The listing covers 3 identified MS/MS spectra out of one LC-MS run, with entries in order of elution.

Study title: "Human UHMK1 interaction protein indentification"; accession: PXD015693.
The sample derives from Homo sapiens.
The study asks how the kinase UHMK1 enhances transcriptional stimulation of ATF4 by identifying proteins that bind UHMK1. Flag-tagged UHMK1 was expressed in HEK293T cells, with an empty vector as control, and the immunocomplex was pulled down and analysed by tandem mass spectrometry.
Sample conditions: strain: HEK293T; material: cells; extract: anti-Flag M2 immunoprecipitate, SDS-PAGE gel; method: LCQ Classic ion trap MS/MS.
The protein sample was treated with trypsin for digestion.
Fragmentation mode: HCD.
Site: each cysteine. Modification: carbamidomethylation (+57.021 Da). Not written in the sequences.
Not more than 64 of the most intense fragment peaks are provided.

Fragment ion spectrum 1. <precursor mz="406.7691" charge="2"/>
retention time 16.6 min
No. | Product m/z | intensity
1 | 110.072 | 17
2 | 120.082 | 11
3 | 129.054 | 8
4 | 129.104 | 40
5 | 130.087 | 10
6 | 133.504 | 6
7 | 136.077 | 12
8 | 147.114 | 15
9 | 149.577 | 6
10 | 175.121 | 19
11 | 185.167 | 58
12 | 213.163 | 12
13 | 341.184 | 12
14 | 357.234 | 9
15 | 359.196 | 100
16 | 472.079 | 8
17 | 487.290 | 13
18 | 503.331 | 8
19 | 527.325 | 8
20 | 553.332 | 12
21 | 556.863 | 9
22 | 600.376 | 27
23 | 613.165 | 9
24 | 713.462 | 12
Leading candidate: VILKPDK
Confidence: 90%
Peak annotations: y1-H2O = 129.104 | y1-NH3 = 130.087 | y1 = 147.114 | a2 = 185.167 | b2 = 213.163 | y3-H2O = 341.184 | y6^2+ = 357.234 | y3 = 359.196 | y4 = 487.290 | y5 = 600.376 | y6 = 713.462

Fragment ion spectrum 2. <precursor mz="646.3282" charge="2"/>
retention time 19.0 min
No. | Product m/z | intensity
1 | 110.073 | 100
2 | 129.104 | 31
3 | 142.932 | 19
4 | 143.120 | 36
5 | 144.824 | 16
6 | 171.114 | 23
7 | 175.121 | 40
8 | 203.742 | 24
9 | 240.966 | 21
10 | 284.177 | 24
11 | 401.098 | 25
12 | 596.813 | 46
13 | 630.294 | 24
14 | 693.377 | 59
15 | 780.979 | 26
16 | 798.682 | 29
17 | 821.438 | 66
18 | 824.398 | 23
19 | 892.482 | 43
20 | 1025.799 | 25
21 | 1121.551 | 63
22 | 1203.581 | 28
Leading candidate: VADNAQQQYVR
Confidence: 90%
Peak annotations: a2 = 143.120 | b2 = 171.114 | y1 = 175.121 | y5 = 693.377 | y6 = 821.438 | y7 = 892.482 | y9 = 1121.551

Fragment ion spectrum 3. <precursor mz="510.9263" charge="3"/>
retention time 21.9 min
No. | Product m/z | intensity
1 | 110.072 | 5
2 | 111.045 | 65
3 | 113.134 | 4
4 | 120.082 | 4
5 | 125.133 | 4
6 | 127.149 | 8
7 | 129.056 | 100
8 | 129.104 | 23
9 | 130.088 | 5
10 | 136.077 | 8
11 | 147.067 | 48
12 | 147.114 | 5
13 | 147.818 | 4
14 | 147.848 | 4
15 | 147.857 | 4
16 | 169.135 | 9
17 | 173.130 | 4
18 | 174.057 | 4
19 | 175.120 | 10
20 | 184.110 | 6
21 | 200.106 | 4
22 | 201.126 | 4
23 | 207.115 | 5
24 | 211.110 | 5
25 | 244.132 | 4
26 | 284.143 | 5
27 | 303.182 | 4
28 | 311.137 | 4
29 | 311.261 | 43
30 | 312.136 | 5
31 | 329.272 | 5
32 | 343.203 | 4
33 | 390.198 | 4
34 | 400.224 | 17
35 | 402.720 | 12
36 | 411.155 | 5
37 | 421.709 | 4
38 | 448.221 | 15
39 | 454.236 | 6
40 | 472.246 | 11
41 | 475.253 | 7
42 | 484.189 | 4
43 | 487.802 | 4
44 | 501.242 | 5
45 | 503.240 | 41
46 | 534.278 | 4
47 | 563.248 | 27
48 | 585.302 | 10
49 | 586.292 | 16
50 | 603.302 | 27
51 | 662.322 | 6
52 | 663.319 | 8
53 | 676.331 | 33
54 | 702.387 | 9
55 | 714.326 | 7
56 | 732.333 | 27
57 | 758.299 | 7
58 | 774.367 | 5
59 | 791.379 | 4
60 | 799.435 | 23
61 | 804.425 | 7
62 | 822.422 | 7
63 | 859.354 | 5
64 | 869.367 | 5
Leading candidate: KDVEMEPVQQAEK
Confidence: 99%
Peak annotations: y1-H2O = 129.104 | y1-NH3 = 130.088 | y1 = 147.114 | b2 = 244.132 | b3 = 343.203 | y7^2+ = 400.224 | b4-H2O = 454.236 | b4 = 472.246 | y4 = 475.253 | y5-H2O = 585.302 | y5-NH3 = 586.292 | y6 = 702.387 | b6-H2O = 714.326 | b6 = 732.333 | y7 = 799.435